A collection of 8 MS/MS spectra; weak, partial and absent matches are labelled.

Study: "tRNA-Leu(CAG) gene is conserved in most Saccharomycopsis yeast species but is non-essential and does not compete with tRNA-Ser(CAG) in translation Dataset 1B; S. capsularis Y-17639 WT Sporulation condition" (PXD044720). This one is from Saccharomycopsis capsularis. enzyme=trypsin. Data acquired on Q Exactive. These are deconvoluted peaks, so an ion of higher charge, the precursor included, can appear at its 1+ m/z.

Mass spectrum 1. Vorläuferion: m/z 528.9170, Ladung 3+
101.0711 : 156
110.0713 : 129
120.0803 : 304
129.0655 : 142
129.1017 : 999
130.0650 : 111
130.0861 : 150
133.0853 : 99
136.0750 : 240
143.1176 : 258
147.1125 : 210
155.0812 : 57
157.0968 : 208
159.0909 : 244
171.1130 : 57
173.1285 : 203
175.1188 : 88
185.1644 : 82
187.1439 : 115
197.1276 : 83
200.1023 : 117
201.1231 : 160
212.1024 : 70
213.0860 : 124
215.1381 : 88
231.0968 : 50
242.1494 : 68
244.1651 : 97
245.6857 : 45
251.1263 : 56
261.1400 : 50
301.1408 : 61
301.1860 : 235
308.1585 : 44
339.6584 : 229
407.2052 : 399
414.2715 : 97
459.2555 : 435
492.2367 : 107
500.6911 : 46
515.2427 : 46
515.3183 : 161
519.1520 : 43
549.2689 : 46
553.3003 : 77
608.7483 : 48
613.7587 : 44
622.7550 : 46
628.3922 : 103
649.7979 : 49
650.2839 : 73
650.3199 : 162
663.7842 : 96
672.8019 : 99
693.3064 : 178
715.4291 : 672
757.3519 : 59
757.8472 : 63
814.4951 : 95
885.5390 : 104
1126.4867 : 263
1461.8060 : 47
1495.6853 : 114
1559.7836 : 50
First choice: AGLVGLEFWDPNTK and a calcium ion in place of two protons (+37.947 Da), position not fixed by the fragments
Assignment confidence: toss-up
Other possibilities: n/a
Assignments:
129.10: y1-H2O
459.26: y4
120.08: immonium F
1126.49: b10
159.09: immonium W
147.11: y1
101.07: a2
130.09: y1-NH3
129.07: b2
1495.69: y13-H2O
663.78: y11-NH3^2
242.15: b3
757.85: y13^2 isotope
757.35: y13^2
613.76: y10-H2O^2

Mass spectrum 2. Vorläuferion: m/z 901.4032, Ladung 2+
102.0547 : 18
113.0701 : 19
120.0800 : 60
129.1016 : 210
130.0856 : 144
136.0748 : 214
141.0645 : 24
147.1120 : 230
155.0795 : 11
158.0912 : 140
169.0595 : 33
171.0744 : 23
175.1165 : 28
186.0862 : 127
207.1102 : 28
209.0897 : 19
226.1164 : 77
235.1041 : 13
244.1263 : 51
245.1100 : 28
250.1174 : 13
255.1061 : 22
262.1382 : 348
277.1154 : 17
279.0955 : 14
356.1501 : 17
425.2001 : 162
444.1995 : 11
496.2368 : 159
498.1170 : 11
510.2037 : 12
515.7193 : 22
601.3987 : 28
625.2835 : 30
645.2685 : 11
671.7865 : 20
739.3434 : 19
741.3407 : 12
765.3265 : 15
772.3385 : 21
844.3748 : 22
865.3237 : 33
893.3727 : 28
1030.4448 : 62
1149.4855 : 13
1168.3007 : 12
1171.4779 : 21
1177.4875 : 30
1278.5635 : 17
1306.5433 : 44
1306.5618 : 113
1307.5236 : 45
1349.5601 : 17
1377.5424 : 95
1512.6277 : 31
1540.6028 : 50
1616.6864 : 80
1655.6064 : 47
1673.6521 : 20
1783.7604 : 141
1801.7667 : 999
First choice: NASTQERND(me)FEAYDK
Assignment confidence: long shot
Other possibilities: NASTQE(me)RNDFEAYDK [long shot]; NASTQER(me)NDFEAYDK [long shot]
Assignments (best match):
262.14: y2
147.11: y1
136.07: immonium Y
129.10: y1-H2O
425.20: y3
496.24: y4
130.09: y1-NH3
158.09: a2
186.09: b2
1306.56: b11
1030.44: b9
120.08: immonium F
244.13: y2-H2O
169.06: b2-NH3
625.28: y5
207.11: internal AY-CO
245.11: y2-NH3
255.11: b3-H2O
844.37: y14^2
772.34: y6
102.05: immonium E
356.15: b4-H2O
277.12: internal D(me)F
1278.56: a11
279.10: internal YD
235.10: internal AY
645.27: b11-NH3^2

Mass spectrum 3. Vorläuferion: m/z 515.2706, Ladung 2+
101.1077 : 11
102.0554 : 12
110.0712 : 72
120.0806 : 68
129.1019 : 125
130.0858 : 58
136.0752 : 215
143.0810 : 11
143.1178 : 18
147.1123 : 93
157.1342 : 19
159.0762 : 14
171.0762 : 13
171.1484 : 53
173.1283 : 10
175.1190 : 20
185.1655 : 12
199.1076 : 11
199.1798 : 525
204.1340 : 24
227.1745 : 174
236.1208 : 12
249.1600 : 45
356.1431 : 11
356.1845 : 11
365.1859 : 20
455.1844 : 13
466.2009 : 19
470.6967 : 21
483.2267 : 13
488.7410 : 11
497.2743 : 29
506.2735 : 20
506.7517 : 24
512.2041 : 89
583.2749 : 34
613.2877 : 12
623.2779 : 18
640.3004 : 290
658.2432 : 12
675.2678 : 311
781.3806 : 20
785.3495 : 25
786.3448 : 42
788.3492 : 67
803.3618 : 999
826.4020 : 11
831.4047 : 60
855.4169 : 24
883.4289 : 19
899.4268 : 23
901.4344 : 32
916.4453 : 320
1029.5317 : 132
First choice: ILGYIDIGK and a potassium ion in place of a proton (+37.956 Da), position not fixed by the fragments
Assignment confidence: very likely
Other possibilities: ILYGIDIGK with a potassium ion in place of a proton (+37.956 Da); the site is not settled [long shot]
Assignments (best match):
803.36: y7
199.18: a2
916.45: y8
136.08: immonium Y
227.17: b2
1029.53: precursor
129.10: y1-H2O
147.11: y1
130.09: y1-NH3
786.34: y7-NH3
583.27: y5
785.35: y7-H2O
506.75: precursor-NH3^2
204.13: y2
899.43: y8-NH3
506.27: precursor-H2O^2
883.43: b8
101.11: immonium K
826.40: b7

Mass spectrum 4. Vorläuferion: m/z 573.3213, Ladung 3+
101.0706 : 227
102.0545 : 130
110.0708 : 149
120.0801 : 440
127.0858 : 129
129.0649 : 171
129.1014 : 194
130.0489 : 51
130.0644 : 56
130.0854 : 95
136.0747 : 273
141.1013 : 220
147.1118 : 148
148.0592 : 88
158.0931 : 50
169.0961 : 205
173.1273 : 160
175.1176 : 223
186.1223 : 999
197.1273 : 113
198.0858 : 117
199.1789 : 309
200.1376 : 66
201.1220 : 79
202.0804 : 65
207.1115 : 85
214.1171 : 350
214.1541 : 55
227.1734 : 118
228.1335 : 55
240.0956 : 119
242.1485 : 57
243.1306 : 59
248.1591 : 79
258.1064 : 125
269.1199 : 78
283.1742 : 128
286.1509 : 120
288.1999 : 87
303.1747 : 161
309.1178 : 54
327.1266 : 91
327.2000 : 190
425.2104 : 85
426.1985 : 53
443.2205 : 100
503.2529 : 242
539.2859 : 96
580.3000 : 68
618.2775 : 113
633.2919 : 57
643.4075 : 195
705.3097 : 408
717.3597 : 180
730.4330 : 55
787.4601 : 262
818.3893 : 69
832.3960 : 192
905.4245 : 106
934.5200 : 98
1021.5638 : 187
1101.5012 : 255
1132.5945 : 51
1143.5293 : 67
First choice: NVLIEQSFGSPK(cam)ITK
Assignment confidence: likely
Other possibilities: n/a
Assignments:
186.12: a2
120.08: immonium F
214.12: b2
787.46: y7
101.07: immonium Q
643.41: y5
129.10: y1-H2O
327.20: b3
1021.56: y9
147.11: y1
102.05: immonium E
934.52: y8
130.09: y1-NH3
248.16: y2
730.43: y6
1132.59: y10-NH3

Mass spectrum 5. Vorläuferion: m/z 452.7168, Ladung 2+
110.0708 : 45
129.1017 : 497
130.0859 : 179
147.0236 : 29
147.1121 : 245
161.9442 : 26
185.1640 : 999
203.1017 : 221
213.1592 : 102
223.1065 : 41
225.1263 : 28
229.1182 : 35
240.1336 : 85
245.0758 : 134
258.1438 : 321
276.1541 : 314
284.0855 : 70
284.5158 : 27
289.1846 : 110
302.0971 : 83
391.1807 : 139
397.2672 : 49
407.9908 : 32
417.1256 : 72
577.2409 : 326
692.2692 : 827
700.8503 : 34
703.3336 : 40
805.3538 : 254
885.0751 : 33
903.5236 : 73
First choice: not identified

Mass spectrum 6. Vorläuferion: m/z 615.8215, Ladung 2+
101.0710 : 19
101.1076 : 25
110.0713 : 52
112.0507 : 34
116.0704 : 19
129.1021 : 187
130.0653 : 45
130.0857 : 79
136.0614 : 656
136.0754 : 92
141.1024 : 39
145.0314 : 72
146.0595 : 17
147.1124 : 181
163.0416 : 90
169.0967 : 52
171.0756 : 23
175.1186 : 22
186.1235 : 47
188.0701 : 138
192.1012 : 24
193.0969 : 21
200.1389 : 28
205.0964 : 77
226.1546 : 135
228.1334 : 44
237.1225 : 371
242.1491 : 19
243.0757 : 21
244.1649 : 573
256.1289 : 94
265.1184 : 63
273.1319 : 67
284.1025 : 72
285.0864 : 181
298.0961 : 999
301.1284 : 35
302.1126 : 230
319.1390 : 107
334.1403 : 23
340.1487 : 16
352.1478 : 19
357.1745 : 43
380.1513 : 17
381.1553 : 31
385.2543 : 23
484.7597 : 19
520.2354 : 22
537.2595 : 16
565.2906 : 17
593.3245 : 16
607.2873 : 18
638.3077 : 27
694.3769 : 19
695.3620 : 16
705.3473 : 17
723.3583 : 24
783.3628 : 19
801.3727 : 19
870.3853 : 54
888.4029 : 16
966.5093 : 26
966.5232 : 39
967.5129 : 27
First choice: TYSK(cam)TYSVPK
Assignment confidence: very likely
Other possibilities: n/a
Formula: C56H87N13O18
Matched intensity: 36%
Assignments:
244.16: y2
237.12: a2
129.10: y1-H2O
147.11: y1
226.15: y2-H2O
136.08: immonium Y
130.09: y1-NH3
265.12: b2
870.39: b7-H2O
966.52: y8
638.31: b5
101.11: immonium K
334.14: b3-H2O
520.24: b4-NH3
801.37: b6
694.38: y6
783.36: b6-H2O
352.15: b3
565.29: y9^2
593.32: y5
888.40: b7
537.26: b4

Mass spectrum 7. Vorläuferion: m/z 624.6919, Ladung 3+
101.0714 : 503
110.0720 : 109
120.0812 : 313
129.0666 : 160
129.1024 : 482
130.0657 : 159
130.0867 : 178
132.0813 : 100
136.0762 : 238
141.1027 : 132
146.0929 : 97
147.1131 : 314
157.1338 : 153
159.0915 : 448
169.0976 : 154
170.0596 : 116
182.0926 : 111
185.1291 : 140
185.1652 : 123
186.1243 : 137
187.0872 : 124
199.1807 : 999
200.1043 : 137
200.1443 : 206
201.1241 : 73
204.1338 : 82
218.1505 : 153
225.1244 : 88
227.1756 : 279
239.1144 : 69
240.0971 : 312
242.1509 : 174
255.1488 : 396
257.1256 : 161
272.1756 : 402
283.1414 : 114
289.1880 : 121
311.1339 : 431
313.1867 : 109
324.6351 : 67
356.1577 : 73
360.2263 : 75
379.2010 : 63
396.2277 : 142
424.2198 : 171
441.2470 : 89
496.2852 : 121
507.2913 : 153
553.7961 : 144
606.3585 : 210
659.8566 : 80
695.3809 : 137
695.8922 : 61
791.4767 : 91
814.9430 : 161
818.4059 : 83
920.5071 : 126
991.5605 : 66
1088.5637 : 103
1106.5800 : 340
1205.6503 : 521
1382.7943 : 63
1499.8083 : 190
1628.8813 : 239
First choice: ILQQAVAEVEK(cam)VFAAAK
Assignment confidence: likely
Other possibilities: n/a
Assignments:
199.18: a2
101.07: immonium Q
129.10: y1-H2O
147.11: y1
120.08: immonium F
227.18: b2
1628.88: y15-NH3
606.36: y6
1499.81: y14-H2O
130.09: y1-NH3
242.15: internal AVA
814.94: y15-NH3^2
507.29: y5
218.15: y2
695.38: y13^2
920.51: y8
289.19: y3
791.48: y7
441.25: internal LQQA
360.23: y4
201.12: y2-NH3

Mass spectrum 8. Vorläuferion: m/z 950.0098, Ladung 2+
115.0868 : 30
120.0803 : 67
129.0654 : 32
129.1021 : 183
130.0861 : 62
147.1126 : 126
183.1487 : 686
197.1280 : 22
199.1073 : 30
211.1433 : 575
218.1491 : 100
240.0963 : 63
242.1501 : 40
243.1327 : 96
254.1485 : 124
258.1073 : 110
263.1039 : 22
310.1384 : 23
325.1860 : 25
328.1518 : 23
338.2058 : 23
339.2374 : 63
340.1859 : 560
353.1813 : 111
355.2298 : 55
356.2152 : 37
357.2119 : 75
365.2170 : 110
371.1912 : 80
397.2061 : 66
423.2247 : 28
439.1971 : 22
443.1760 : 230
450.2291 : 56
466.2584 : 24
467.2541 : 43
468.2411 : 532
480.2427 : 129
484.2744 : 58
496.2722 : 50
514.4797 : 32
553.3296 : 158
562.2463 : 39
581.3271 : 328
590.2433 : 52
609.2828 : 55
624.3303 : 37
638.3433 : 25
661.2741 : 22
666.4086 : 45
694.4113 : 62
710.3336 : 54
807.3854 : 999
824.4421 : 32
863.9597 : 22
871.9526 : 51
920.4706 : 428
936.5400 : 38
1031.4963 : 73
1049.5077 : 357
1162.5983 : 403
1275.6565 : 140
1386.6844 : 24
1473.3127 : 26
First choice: unknown